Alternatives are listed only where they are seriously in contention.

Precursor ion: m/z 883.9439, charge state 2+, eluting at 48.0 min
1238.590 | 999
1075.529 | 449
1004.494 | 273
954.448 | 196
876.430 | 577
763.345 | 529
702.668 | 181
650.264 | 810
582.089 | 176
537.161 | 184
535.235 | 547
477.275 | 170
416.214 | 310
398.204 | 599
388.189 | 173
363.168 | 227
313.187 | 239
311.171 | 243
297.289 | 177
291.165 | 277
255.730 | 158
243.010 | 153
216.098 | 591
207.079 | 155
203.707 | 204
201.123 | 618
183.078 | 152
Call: SLSQIYAQLIDDESGK, 0.99
Intensity explained: 75% | Bond coverage: 10 of 15 | From protein: Large ribosomal subunit protein uL18 (rplR, Q8KAI7) | Taxon: Chlorobaculum tepidum | Neutral mass: 1765.873 Da | Stretches of unproven order: S1-L2, S3-Q4, D12-E13, S14-K16
Marked peaks: 201.123 = b2+, 216.098 = int. SQ, 291.165 = y3+, 313.187 = int. AQL, 363.168 = int. YAQ, 398.204 = b4-H2O+, 416.214 = b4+, 535.235 = y5+, 650.264 = y6+, 763.345 = y7+, 876.430 = y8+, 1004.494 = y9+, 1075.529 = y10+, 1238.590 = y11+

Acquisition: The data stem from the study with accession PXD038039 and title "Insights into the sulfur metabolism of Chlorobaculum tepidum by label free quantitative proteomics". The sample was obtained from Chlorobaculum tepidum TLS. Sample conditions: material: extracellular sulfur globules; time: 20 hours post incubation. Digestion of the proteins employed trypsin. Fragmentation | HCD.